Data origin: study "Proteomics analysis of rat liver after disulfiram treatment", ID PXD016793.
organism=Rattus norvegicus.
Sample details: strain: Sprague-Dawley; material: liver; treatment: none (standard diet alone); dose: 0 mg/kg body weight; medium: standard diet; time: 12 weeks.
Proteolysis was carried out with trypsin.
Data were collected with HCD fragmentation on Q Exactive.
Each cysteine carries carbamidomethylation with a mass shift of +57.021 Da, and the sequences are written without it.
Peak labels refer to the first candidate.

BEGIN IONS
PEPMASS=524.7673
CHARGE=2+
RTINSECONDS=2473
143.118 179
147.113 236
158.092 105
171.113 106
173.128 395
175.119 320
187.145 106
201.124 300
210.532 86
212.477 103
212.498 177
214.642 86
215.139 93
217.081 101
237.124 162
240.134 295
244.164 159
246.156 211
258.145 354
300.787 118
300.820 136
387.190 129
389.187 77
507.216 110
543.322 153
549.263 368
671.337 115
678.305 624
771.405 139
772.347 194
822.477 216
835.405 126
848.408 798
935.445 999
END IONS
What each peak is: y9 = 935.445; y8 = 848.408; y6 = 678.305; a2 = 173.128; y5 = 549.263; b3 = 258.145; y1 = 175.119; b2 = 201.124; b3-18 = 240.134; y2 = 246.156; internal-GL-28 = 143.118; y7-18(2+) = 387.190; internal-GL = 171.113; y1-17 = 158.092; internal-ES = 217.081
Shortlist:
1. ISGLESSEAR (99%)
Modifications: none
Elemental formula: C42H73N13O18
Calculated mass: 1047.5197 Da
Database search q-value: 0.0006
Order not fixed by the main ion series: S6-E8